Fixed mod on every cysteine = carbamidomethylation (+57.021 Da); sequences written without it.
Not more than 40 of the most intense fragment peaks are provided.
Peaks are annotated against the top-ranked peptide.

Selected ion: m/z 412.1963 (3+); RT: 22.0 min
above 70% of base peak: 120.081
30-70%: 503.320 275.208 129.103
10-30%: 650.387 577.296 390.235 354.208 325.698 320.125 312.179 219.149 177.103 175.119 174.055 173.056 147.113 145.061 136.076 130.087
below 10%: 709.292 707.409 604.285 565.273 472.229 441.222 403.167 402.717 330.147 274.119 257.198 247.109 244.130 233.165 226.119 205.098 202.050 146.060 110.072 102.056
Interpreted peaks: 102.056 imm(E); 110.072 imm(H); 129.103 y1-H2O; 130.087 y1-NH3; 136.076 imm(Y); 147.113 y1; 274.119 b2-H2O; 472.229 y9^2+
Putative IDs: {"QYGDHLEASSK": "60%", "another sequence or form": "40%"}
Precursor neutral mass: 1233.567 Da

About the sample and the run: The biological source of the sample is Homo sapiens. Left ventricular myocardial biopsies from patients with aortic valve stenosis, mitral valve regurgitation and healthy donor hearts were profiled by label-free proteomics to find disease- and sex-specific protein changes. Individual samples were measured on an Orbitrap Fusion, and a pooled reference peptide mix from all groups was measured on a Q Exactive HF-X. Proteins were cut into peptides with trypsin. Fragmented using HCD.